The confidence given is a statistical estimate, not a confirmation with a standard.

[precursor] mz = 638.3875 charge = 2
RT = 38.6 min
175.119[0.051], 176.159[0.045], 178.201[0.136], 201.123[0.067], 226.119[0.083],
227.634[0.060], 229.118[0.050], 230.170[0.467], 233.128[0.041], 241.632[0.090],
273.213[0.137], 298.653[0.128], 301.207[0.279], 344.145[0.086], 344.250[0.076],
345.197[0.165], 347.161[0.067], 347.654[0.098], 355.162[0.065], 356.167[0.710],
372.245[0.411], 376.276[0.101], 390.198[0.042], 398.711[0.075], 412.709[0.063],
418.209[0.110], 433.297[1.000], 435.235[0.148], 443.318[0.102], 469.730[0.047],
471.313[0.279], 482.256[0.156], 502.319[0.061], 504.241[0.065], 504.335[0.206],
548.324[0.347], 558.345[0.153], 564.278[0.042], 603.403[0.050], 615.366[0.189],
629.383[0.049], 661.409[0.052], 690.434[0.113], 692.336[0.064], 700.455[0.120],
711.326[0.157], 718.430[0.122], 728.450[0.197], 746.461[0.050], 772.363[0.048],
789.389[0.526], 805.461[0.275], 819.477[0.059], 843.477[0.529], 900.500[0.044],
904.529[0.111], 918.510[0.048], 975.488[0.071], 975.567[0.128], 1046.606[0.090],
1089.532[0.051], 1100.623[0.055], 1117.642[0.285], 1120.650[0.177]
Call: (+229.16)-AASVGDVAK(+229.16)
Chance of being right: 0.75
Close rivals: (+229.16)-AAVSGDVAK(+229.16) (prob. 0.15)
Precursor neutral mass: 1274.760 Da
Marked peaks (top candidate):
175.119[0.051] ?, 176.159[0.045] ?, 178.201[0.136] ?, 201.123[0.067] ?, 226.119[0.083] ?,
227.634[0.060] ?, 229.118[0.050] ?, 230.170[0.467] intact tag, 233.128[0.041] ?, 241.632[0.090] ?,
273.213[0.137] a1, 298.653[0.128] ?, 301.207[0.279] b1, 344.145[0.086] ?, 344.250[0.076] a2,
345.197[0.165] ?, 347.161[0.067] ?, 347.654[0.098] ?, 355.162[0.065] ?, 356.167[0.710] ?,
372.245[0.411] b2, 376.276[0.101] y1, 390.198[0.042] ?, 398.711[0.075] ?, 412.709[0.063] ?,
418.209[0.110] ?, 433.297[1.000] ?, 435.235[0.148] ?, 443.318[0.102] ?, 469.730[0.047] ?,
471.313[0.279] ?, 482.256[0.156] ?, 502.319[0.061] ?, 504.241[0.065] ?, 504.335[0.206] ?,
548.324[0.347] ?, 558.345[0.153] b4, 564.278[0.042] ?, 603.403[0.050] ?, 615.366[0.189] b5,
629.383[0.049] parent-18^2+, 661.409[0.052] y4, 690.434[0.113] ?, 692.336[0.064] ?, 700.455[0.120] ?,
711.326[0.157] ?, 718.430[0.122] y5, 728.450[0.197] ?, 746.461[0.050] ?, 772.363[0.048] ?,
789.389[0.526] ?, 805.461[0.275] ?, 819.477[0.059] ?, 843.477[0.529] ?, 900.500[0.044] b8,
904.529[0.111] y7, 918.510[0.048] ?, 975.488[0.071] ?, 975.567[0.128] y8, 1046.606[0.090] ?,
1089.532[0.051] ?, 1100.623[0.055] ?, 1117.642[0.285] ?, 1120.650[0.177] ?

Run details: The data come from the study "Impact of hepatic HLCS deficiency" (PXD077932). The biological source of the sample is Mus musculus. Sample conditions: run type: fraction series; material: liver; genotype: Hlcs floxed; time: 24 h fasted; tmt mix: eGFP-injected control and iCre-injected Hlcs liver knockout; fraction: 3. Digested with trypsin. Setup: Orbitrap Fusion Lumos, HCD.